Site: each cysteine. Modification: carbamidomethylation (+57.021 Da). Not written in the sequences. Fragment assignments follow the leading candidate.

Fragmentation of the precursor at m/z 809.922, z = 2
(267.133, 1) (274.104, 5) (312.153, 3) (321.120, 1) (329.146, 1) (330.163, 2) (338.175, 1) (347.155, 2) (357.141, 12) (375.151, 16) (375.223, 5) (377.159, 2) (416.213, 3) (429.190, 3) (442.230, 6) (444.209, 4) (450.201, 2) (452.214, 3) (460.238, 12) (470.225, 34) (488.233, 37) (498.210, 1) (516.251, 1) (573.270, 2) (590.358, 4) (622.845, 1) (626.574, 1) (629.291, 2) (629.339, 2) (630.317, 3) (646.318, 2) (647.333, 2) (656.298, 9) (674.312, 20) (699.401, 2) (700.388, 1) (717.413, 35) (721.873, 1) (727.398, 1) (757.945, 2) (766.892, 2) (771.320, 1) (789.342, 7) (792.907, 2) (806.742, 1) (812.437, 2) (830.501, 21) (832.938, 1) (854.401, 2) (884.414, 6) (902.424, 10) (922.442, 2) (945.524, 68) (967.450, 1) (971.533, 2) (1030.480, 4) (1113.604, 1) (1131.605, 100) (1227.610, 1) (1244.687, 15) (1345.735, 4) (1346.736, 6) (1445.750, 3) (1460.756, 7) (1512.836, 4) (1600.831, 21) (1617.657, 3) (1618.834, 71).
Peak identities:
m/z 375.223: y3+
m/z 717.413: y5+
m/z 830.501: y6+
m/z 945.524: y7+
m/z 1131.605: y8+
m/z 1244.687: y9+
m/z 622.845: y9++
m/z 1345.735: y10+
m/z 1460.756: y11+
m/z 274.104: b3+
m/z 375.151: b4+
m/z 488.233: b5+
m/z 674.312: b6+
m/z 789.342: b7+
m/z 902.424: b8+
m/z 1030.480: b9+
m/z 699.401: y5-H2O+
m/z 700.388: y5-NH3+
m/z 1113.604: y8-H2O+
m/z 721.873: y11-H2O++
m/z 357.141: b4-H2O+
m/z 470.225: b5-H2O+
m/z 656.298: b6-H2O+
m/z 771.320: b7-H2O+
m/z 884.414: b8-H2O+
m/z 347.155: a4+
m/z 460.238: a5+
m/z 646.318: a6+
m/z 1618.834: prec+
m/z 330.163: internal-K(+86.04)D
m/z 1346.736: y10+ M+1
Shortlist:
* SADTLWDIQK(+86.04)DLK (confidence 90%)
Monoisotopic mass: 1617.8250 Da | Matched intensity: 84% | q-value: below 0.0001 | Protein: L-lactate dehydrogenase B chain (Ldhb, P16125) | Neutral mass: 1617.829 Da

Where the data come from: The material is from Mus musculus. Kidney tissue ground in liquid nitrogen and lysed in 8 M urea with deacetylase inhibitors (NAM, TSA). Proteins reduced with DTT, alkylated with iodoacetamide and digested with trypsin. Lactyl-lysine peptides enriched, analysed by LC-MS/MS on a timsTOF Pro. Experimental condition: material: kidney. Peptides were produced with trypsin as the protease. MS used: timsTOF Pro. Note that fragments of known charge are reported as if singly charged.